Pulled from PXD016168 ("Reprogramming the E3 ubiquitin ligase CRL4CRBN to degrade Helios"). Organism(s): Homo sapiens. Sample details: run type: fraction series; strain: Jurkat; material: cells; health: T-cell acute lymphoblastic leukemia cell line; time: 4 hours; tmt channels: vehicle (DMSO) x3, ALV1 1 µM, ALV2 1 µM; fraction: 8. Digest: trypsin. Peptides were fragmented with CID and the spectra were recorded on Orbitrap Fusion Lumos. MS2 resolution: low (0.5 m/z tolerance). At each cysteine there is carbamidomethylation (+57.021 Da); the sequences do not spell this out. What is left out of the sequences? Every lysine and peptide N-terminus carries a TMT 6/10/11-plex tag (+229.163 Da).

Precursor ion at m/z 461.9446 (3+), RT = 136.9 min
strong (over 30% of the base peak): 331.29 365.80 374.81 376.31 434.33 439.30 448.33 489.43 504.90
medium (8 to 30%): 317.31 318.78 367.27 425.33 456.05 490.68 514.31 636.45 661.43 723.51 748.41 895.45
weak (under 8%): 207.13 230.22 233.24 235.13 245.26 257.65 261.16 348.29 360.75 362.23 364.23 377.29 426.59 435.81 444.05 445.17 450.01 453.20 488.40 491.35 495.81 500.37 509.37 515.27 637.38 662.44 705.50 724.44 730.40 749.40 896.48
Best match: HFFSFLK, very high, 99%
PTMs: only the fixed ones | Elemental formula: C64[13C]8H104N12[15N]2O13 | Precursor mass error: +0.2 ppm | Explained intensity: 82% | Bond coverage: 6 of 6 | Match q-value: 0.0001 | Protein match: Protein MMS22-like (MMS22L, Q6ZRQ5) | Organism: Homo sapiens | Precursor neutral mass: 1382.812 Da | Order not fixed by the main ion series: none
Peak assignments:
mz,ion
376.31,y1
489.43,y2
245.26,y2++
636.45,y3
318.78,y3++
723.51,y4
362.23,y4++
435.81,y5++
367.27,b1
514.31,b2
257.65,b2++
661.43,b3
331.29,b3++
748.41,b4
374.81,b4++
895.45,b5
448.33,b5++
504.90,b6++
705.50,y4-H2O
500.37,y6-H2O++
730.40,b4-H2O
365.80,b4-H2O++
439.30,b5-H2O++
495.81,b6-H2O++
456.05,parent-H2O+++
377.29,y1 isotope
515.27,b2 isotope
637.38,y3 isotope
662.44,b3 isotope
724.44,y4 isotope
749.40,b4 isotope
896.48,b5 isotope